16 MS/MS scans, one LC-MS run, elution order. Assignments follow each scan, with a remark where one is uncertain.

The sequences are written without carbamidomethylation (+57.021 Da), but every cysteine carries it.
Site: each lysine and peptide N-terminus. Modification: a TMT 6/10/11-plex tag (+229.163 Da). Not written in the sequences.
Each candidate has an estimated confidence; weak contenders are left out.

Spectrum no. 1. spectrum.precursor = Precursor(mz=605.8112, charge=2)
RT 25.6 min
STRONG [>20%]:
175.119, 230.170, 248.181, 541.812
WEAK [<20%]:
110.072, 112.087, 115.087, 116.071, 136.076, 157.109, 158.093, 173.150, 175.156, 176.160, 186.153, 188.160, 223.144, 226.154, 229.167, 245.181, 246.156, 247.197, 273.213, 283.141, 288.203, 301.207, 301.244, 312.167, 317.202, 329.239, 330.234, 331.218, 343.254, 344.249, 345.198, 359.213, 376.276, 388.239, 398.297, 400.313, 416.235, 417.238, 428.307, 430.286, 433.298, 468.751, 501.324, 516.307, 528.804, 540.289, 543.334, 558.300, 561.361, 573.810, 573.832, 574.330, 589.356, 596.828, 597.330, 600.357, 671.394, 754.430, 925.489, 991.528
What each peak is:
m/z 112.087: R-NH3 immonium
m/z 157.109: y1-H2O
m/z 158.093: y1-NH3
m/z 175.119: y1
m/z 230.170: tag ion
m/z 246.156: y2
m/z 301.244: a1
m/z 329.239: b1
m/z 400.313: a2
m/z 428.307: b2
m/z 543.334: b3
m/z 573.810: precursor-CH4SO(2+)
m/z 600.357: b4
m/z 671.394: b5
m/z 754.430: b6-CH4SO
First choice: VVDGAM[Oxidation]M[Oxidation]AR
Est. probability: 85%
Modifications: oxidation on M6 and oxidation on M7
Calculated monoisotopic mass: 1209.6049 Da
Mass error: +2.5 ppm
Matched intensity: 42%
Stretches of unproven order: none

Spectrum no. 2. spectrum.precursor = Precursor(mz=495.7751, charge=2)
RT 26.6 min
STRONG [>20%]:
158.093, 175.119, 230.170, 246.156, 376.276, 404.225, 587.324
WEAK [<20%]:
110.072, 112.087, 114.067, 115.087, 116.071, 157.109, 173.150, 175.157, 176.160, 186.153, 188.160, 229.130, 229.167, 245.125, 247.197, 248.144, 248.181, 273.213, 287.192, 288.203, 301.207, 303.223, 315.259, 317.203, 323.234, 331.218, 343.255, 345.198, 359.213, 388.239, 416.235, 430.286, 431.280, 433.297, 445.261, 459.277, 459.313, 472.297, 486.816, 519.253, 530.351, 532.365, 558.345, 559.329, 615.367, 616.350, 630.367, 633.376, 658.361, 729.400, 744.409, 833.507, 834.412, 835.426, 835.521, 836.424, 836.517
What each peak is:
m/z 112.087: R-NH3 immonium
m/z 157.109: y1-H2O
m/z 158.093: y1-NH3
m/z 175.119: y1
m/z 230.170: tag ion
m/z 245.125: y2-NH3
m/z 315.259: a1
m/z 343.255: b1
m/z 404.225: y4
m/z 472.297: b2
m/z 519.253: y5
m/z 559.329: a3
m/z 587.324: b3
m/z 630.367: a4
m/z 658.361: b4
m/z 729.400: b5
First choice: IEDAASR
Est. probability: 70%
Could also be: LEDAASR (prob. 15%)
Mass alone cannot separate the I and L versions.

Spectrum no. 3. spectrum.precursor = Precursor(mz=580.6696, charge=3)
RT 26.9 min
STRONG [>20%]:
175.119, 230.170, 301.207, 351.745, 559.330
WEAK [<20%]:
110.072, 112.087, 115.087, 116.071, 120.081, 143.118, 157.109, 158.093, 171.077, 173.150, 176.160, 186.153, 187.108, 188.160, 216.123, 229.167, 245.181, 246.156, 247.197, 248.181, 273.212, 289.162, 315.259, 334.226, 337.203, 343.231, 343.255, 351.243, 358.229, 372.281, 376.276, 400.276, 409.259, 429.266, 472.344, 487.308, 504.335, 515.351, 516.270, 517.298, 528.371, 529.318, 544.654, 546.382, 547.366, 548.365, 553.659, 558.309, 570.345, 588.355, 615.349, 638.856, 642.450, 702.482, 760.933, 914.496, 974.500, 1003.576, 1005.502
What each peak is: -
First choice: none found

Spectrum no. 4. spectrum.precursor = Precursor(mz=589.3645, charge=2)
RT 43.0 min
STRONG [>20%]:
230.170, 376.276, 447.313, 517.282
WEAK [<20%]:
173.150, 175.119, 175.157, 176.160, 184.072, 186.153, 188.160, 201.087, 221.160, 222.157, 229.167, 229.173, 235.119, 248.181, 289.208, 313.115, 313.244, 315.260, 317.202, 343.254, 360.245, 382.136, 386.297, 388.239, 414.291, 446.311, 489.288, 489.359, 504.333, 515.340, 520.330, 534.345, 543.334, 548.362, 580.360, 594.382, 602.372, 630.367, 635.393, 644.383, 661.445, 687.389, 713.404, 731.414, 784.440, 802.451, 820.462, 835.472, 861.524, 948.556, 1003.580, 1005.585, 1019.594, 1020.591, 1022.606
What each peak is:
m/z 230.170: tag ion
m/z 315.260: a1
m/z 343.254: b1
m/z 376.276: y1
m/z 386.297: a2
m/z 414.291: b2
m/z 447.313: y2
m/z 515.340: a3
m/z 534.345: y3
m/z 543.334: b3
m/z 580.360: precursor-H2O(2+)
m/z 635.393: y4
m/z 644.383: b4
m/z 713.404: b5-H2O
m/z 731.414: b5
m/z 784.440: b6-H2O
m/z 802.451: b6
m/z 835.472: y6
First choice: LAETSAK
Est. probability: 85%
Could also be: SAEITAK (prob. 5%)
Different peptides fit this precursor.
Modifications: only the fixed ones
Calculated monoisotopic mass: 1176.7120 Da
Mass error: +2.1 ppm
Matched intensity: 57%
Stretches of unproven order: none

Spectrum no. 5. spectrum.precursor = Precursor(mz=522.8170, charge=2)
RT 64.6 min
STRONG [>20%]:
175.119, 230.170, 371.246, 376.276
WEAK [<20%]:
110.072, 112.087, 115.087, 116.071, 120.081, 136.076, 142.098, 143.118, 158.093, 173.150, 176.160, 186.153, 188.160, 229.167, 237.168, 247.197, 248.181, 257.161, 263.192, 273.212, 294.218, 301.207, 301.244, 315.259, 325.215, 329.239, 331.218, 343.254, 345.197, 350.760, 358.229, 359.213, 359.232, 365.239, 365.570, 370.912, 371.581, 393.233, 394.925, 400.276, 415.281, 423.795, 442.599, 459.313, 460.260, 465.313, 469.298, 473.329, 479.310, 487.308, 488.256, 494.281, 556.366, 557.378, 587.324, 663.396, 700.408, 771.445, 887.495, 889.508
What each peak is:
m/z 112.087: R-NH3 immonium
m/z 158.093: y1-NH3
m/z 175.119: y1
m/z 230.170: tag ion
m/z 257.161: y2-NH3
m/z 331.218: a1
m/z 359.213: b1
m/z 460.260: a2
m/z 488.256: b2
m/z 557.378: y5
m/z 587.324: b3
m/z 700.408: b4
m/z 771.445: b5
First choice: EEVLAVR
Est. probability: 80%

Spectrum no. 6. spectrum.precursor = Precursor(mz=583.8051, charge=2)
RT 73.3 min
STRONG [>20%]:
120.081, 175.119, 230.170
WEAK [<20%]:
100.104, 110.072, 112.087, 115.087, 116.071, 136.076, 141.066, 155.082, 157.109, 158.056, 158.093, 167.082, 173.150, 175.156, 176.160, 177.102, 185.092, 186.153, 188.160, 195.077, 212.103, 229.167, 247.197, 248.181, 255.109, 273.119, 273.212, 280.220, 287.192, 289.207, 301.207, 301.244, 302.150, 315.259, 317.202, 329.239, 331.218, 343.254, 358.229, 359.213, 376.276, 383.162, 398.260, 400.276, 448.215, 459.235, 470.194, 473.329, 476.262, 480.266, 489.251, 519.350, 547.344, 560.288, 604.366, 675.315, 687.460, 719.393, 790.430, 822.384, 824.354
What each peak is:
m/z 112.087: R-NH3 immonium
m/z 120.081: F immonium
m/z 157.109: y1-H2O
m/z 158.093: y1-NH3
m/z 175.119: y1
m/z 230.170: tag ion
m/z 273.119: y2-NH3
m/z 315.259: a1
m/z 343.254: b1
m/z 400.276: b2
m/z 448.215: y4
m/z 519.350: a3
m/z 547.344: b3
m/z 604.366: b4
m/z 719.393: b5
m/z 790.430: b6
m/z 824.354: y8
First choice: LGFGDASDR
Est. probability: 90%
Modifications: only the fixed ones
Calculated monoisotopic mass: 1165.5930 Da
Mass error: +2.2 ppm
Matched intensity: 56%
Stretches of unproven order: S7-D8

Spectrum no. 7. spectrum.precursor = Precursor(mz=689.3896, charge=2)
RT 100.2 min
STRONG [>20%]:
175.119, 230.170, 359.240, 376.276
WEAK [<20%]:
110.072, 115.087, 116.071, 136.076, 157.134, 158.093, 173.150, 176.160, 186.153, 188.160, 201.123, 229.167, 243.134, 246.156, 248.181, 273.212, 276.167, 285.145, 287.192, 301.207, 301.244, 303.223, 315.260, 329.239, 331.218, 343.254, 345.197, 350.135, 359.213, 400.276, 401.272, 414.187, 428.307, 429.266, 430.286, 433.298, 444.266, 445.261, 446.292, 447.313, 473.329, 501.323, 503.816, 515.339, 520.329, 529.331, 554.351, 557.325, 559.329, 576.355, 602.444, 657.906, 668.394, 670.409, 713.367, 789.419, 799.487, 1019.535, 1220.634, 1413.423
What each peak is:
m/z 136.076: Y immonium
m/z 158.093: y1-NH3
m/z 175.119: y1
m/z 230.170: tag ion
m/z 273.212: a1
m/z 301.207: b1
m/z 350.135: int(YAD)
m/z 359.240: y3
m/z 401.272: a2
m/z 429.266: b2
m/z 529.331: a3
m/z 557.325: b3
m/z 670.409: b4
m/z 1019.535: b7
First choice: AQQLYADAIR
Est. probability: 75%

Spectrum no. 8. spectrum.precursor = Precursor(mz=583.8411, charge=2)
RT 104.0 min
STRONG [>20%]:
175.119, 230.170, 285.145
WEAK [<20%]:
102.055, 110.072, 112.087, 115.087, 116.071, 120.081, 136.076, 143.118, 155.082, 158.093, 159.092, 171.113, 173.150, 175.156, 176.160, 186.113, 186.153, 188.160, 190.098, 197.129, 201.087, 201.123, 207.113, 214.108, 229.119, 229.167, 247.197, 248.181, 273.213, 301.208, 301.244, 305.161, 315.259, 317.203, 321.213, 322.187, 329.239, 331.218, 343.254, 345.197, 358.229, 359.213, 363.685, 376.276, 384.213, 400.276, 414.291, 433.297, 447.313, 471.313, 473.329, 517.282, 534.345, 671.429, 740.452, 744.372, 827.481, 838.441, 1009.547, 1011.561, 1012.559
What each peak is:
m/z 112.087: R-NH3 immonium
m/z 120.081: F immonium
m/z 158.093: y1-NH3
m/z 175.119: y1
m/z 230.170: tag ion
m/z 301.244: a1
m/z 305.161: y2-NH3
m/z 322.187: y2
m/z 329.239: b1
m/z 400.276: b2
m/z 471.313: b3
m/z 671.429: b5
m/z 740.452: b6-H2O
m/z 827.481: b7-H2O
m/z 838.441: y8
First choice: VAALSSSFR
Est. probability: 85%
Modifications: only the fixed ones
Calculated monoisotopic mass: 1165.6658 Da
Mass error: +1.6 ppm
Matched intensity: 47%
Stretches of unproven order: L4-S5

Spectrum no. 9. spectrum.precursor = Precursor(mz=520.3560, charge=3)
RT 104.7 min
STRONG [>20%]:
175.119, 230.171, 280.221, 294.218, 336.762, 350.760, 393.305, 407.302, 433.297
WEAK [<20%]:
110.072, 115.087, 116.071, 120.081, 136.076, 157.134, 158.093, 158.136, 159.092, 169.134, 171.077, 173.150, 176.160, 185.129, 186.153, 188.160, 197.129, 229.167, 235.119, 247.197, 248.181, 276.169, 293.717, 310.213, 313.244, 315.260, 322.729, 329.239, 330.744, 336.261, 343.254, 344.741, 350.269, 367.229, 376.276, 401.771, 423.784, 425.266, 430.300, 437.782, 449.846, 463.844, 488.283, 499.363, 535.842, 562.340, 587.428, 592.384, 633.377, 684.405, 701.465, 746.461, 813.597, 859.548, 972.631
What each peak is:
m/z 230.171: tag ion
m/z 294.218: b1(2+)
m/z 350.760: b2(2+)
m/z 376.276: y1
m/z 407.302: b3(2+)
m/z 587.428: b1
m/z 746.461: y5
m/z 813.597: b3
m/z 859.548: y6
m/z 972.631: y7
First choice: KLLDALAK
Est. probability: 15%
Could also be: KLLQELK (prob. 10%)
Different peptides fit this precursor.

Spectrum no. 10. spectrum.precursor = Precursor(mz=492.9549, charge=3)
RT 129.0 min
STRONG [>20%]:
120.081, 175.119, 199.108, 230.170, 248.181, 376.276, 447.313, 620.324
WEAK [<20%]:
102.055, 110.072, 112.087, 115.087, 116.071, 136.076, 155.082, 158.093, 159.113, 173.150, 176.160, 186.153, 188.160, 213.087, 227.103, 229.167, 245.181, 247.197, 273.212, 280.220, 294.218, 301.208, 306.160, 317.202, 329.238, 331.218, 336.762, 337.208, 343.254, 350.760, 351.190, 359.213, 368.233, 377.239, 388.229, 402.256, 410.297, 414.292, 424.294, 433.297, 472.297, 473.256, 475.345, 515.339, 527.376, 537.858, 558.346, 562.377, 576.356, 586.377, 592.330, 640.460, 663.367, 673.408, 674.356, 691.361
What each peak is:
m/z 102.055: E immonium
m/z 120.081: F immonium
m/z 230.170: tag ion
m/z 331.218: a1
m/z 337.208: y4(2+)
m/z 359.213: b1
m/z 376.276: y1
m/z 447.313: y2
m/z 473.256: b3
m/z 558.346: y3-H2O
m/z 576.356: y3
m/z 592.330: a4
m/z 620.324: b4
m/z 663.367: a5
m/z 673.408: y4
m/z 691.361: b5
First choice: EGGFALPEAK
Est. probability: 99%
Modifications: only the fixed ones
Calculated monoisotopic mass: 1475.8390 Da
Mass error: +2.6 ppm
Matched intensity: 49%
Stretches of unproven order: none

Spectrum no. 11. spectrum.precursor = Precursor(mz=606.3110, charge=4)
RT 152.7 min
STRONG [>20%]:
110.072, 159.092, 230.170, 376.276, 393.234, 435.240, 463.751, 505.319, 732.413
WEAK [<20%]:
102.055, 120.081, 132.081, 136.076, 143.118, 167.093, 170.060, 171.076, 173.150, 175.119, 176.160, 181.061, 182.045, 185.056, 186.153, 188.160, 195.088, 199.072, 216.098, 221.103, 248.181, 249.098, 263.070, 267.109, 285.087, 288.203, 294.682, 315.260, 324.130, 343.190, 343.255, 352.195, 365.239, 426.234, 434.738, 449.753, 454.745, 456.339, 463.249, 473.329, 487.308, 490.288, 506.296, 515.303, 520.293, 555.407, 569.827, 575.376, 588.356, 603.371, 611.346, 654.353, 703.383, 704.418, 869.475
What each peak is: -
First choice: no confident match

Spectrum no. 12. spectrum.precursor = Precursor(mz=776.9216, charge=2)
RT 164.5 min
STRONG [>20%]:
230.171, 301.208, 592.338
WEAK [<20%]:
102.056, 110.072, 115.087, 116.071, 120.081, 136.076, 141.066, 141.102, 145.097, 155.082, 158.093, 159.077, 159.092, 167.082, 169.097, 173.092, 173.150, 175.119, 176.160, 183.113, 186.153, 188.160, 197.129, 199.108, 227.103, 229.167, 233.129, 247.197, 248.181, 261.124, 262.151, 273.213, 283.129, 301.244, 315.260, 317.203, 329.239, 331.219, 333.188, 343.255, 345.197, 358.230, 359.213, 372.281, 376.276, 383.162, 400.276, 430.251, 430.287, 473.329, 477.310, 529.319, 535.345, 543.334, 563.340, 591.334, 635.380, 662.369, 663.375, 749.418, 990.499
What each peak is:
m/z 136.076: Y immonium
m/z 158.093: y1-NH3
m/z 159.092: W immonium
m/z 175.119: y1
m/z 230.171: tag ion
m/z 273.213: a1
m/z 301.208: b1
m/z 333.188: y3
m/z 372.281: a2
m/z 400.276: b2
m/z 535.345: a3
m/z 563.340: b3
m/z 749.418: b4
m/z 990.499: y9
First choice: AVYWLTAADSAR
Est. probability: 75%

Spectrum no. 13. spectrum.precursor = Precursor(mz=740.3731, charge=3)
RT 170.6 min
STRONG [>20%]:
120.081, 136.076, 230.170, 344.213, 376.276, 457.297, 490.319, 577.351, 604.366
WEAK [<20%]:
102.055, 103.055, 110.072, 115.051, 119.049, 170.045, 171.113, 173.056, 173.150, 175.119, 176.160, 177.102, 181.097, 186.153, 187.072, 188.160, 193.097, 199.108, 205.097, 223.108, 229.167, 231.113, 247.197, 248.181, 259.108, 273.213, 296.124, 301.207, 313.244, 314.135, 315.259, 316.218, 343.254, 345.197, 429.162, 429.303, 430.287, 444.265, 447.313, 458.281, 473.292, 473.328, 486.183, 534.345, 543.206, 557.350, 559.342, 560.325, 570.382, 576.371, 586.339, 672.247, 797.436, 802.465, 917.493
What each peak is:
m/z 102.055: E immonium
m/z 115.051: int(GG)
m/z 120.081: F immonium
m/z 136.076: Y immonium
m/z 171.113: int(PT-CO)
m/z 173.056: int(DG)
m/z 177.102: int(FG-CO)
m/z 181.097: int(PT-H2O)
m/z 187.072: int(GE)
m/z 199.108: int(PT)
m/z 205.097: int(FG)
m/z 230.170: tag ion
m/z 296.124: int(PTD-H2O)
m/z 314.135: int(PTD)
m/z 316.218: a1
m/z 344.213: b1
m/z 376.276: y1
m/z 429.162: int(PTDD)
m/z 429.303: a2
m/z 457.297: b2
m/z 473.292: y2-NH3
m/z 486.183: int(PTDDG)
m/z 490.319: y2
m/z 543.206: int(PTDDGG)
m/z 559.342: y3-H2O
m/z 560.325: y3-NH3
m/z 576.371: a3
m/z 577.351: y3
m/z 604.366: b3
m/z 797.436: y5
m/z 802.465: b5
m/z 917.493: b6
First choice: NLFPTDDGGEFGYSNK
Est. probability: 98%
Modifications: only the fixed ones
Calculated monoisotopic mass: 2218.0948 Da
Mass error: +1.2 ppm
Matched intensity: 81%
Stretches of unproven order: P4-T5, D7-F11, G12-Y13

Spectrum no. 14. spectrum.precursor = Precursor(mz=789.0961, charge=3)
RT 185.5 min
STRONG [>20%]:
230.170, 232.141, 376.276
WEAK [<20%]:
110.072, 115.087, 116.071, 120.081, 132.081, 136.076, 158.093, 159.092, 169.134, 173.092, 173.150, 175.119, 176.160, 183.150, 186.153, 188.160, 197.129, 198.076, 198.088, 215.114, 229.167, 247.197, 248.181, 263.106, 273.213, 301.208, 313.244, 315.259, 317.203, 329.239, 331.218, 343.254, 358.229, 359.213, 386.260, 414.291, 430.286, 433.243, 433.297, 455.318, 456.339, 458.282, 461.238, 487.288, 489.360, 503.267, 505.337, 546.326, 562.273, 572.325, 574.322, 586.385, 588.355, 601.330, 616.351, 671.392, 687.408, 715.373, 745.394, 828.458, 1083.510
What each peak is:
m/z 120.081: F immonium
m/z 136.076: Y immonium
m/z 158.093: y1-NH3
m/z 159.092: W immonium
m/z 175.119: y1
m/z 215.114: y2-NH3
m/z 230.170: tag ion
m/z 232.141: y2
m/z 273.213: a1
m/z 301.208: b1
m/z 487.288: b2
m/z 601.330: b3
m/z 671.392: int(KPSE)
m/z 715.373: b4
m/z 828.458: b5
m/z 1083.510: y9
First choice: AWNNIPKPSEIFYDGR
Est. probability: 90%
Modifications: only the fixed ones
Calculated monoisotopic mass: 2364.2632 Da
Mass error: +1.4 ppm
Matched intensity: 52%
Stretches of unproven order: P6-K7, P8-D14

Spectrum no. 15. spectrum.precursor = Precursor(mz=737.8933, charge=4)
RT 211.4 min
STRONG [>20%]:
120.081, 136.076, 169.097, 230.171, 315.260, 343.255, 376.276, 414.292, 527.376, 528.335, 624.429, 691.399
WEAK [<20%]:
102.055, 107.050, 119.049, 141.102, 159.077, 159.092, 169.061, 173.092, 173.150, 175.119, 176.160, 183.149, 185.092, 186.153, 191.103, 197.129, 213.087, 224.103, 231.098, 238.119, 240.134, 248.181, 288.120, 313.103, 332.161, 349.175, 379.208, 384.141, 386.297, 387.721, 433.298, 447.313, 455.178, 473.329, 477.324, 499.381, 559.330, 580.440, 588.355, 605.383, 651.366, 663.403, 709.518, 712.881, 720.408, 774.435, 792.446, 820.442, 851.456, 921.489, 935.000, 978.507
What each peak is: -
First choice: no confident match

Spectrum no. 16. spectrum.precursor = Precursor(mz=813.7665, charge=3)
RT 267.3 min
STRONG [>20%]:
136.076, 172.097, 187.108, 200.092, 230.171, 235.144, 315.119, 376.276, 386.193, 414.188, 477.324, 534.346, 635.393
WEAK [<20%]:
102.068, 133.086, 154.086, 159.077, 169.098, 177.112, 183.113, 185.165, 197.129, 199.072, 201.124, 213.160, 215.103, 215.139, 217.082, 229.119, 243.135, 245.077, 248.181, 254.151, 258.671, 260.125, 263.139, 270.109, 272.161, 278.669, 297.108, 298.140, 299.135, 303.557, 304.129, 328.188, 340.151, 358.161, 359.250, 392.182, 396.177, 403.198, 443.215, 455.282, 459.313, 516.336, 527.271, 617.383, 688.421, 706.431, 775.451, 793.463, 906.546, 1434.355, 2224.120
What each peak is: -
First choice: not identified

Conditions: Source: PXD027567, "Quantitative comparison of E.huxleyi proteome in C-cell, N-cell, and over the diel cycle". The biological source of the sample is Emiliania huxleyi. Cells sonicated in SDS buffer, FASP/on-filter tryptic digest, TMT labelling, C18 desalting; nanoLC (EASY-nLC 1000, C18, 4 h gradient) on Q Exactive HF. Enzymatic digestion was performed using trypsin. Instrument: Q Exactive HF, HCD.